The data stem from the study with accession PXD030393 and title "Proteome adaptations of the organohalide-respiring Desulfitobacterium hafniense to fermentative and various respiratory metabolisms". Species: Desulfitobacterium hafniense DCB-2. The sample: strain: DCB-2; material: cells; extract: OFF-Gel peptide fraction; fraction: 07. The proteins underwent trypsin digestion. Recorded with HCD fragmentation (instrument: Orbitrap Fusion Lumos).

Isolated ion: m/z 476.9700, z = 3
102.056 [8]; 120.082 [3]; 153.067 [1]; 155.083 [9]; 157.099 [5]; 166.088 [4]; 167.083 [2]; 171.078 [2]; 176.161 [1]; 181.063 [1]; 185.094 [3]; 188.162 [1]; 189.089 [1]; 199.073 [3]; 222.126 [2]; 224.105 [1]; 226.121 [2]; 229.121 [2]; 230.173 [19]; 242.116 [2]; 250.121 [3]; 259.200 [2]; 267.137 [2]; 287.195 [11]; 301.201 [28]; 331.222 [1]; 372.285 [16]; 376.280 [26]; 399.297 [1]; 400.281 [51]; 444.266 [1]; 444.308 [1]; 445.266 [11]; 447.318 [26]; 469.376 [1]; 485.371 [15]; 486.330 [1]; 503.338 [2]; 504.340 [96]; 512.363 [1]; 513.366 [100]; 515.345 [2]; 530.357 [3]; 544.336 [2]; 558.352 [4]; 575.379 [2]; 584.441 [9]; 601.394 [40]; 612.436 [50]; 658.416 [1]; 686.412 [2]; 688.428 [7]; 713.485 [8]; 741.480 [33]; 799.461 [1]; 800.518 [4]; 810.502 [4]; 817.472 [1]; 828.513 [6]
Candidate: [TMT6plex]-GLLVESPGAK[TMT6plex]
Probability: 0.99
Other possibilities: -
Molecular formula: C59[13C]8H115N13[15N]2O18 | Monoisotopic mass: 1427.8754 Da | Precursor mass error: +9.0 ppm | Backbone bonds with an ion: 9 of 9 | From protein: Asparagine--tRNA ligase (asnS, Q24MK1) | Taxon: Desulfitobacterium hafniense | Neutral mass: 1427.888 Da | Order not fixed by the main ion series: none
Annotated peaks: b3 = 513.366, y3 = 504.340, b2 = 400.281, b4 = 612.436, y4 = 601.394, b5 = 741.480, y4^2 = 301.201, y1 = 376.280, y2 = 447.318, cleaved tag = 230.173, a2 = 372.285, a3 = 485.371, b1 = 287.195, a4 = 584.441, int(PG) = 155.083, a5 = 713.485, imm. E = 102.056, y5 = 688.428, b6 = 828.513, int(SP-CO) = 157.099, b6-H2O = 810.502, a6 = 800.518, int(SP) = 185.094, int(SPG) = 242.116, int(VE) = 229.121, int(PGA) = 226.121, int(SP-H2O) = 167.083, a1 = 259.200, int(SPG-H2O) = 224.105, y6 = 817.472, y6-H2O = 799.461, y3-H2O = 486.330